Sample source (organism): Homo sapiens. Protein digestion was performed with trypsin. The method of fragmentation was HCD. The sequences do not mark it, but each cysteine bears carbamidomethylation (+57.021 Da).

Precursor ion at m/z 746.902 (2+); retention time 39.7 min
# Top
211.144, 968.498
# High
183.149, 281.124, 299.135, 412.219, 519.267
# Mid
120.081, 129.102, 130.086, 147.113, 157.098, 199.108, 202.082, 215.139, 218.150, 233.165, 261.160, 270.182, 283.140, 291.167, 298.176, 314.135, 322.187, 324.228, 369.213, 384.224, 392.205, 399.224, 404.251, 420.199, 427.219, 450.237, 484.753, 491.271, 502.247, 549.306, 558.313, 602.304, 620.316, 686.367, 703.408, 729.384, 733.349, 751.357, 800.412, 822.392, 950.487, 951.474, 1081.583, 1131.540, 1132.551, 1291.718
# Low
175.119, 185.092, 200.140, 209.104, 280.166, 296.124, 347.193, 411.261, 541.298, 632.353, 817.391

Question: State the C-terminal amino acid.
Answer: K, that is, lysine.

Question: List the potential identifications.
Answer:
* [Carbamyl]-ASPLLPANHVTMAK, probability 99%

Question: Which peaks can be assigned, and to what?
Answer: y1-H2O 129.102, y1-NH3 130.086, y1 147.113, int(SP-CO) 157.098, int(PL-CO) 183.149, int(SP) 185.092, y2-H2O 200.140, b2 202.082, int(PL) 211.144, y2 218.150, int(SPL-H2O) 280.166, b3-H2O 281.124, int(PAN) 283.140, int(SPL) 298.176, b3 299.135, int(PLL) 324.228, a4 384.224, int(SPLL) 411.261, b4 412.219, int(PANH) 420.199, y8-H2O^2+ 427.219, y4 450.237, y9^2+ 484.753, int(PANHV) 519.267, y10^2+ 541.298, y5 549.306, int(PANHVT) 620.316, y6 686.367, y7 800.412, y9-H2O 950.487, y9-NH3 951.474, y9 968.498, y10 1081.583, y12 1291.718

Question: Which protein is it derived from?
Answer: Isoleucine--tRNA ligase, mitochondrial (IARS2, Q9NSE4), residues 373 to 386.

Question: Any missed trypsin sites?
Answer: Count: 0.